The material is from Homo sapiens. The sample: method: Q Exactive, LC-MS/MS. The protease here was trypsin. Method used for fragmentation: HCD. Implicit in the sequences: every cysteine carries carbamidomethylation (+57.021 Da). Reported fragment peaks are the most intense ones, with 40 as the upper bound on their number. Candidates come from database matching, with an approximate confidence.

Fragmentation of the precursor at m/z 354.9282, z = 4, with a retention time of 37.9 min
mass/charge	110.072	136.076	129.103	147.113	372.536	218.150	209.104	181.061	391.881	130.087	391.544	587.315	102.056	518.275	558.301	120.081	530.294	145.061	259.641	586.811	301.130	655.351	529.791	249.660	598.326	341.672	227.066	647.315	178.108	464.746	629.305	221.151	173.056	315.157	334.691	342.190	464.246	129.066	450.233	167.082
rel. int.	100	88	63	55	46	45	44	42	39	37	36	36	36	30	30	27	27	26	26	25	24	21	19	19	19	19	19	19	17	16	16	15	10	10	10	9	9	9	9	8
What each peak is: immonium H = 110.072; immonium Y = 136.076; y_1-H2O = 129.103; y_1 = 147.113; y_10³⁺ = 372.536; y_2 = 218.150; int HA = 209.104; y_11³⁺+i = 391.881; y_1-NH3 = 130.087; y_11³⁺ = 391.544; a_1 = 102.056; y_4 = 518.275; y_10²⁺ = 558.301; int N(+0.98)G-CO = 145.061; y_4²⁺ = 259.641; y_11²⁺ = 586.811; int YH = 301.130; y_9²⁺ = 529.791; b_2-H2O = 227.066; y_5 = 647.315; y_3²⁺ = 178.108; y_5-H2O = 629.305; int N(+0.98)G = 173.056; y_5-H2O²⁺ = 315.157; int GGAR = 342.190; int GA = 129.066
Candidate: EN(+0.98)GGARLAEYHAK [0.99]
Modified residues: deamidation on N2; Elemental formula: C60H93N19O21; Precursor error: +3.1 ppm; Cleavages seen: 8 of 12; Protein's organism: Homo sapiens; Stretches of unproven order: E1-N2, A5-A8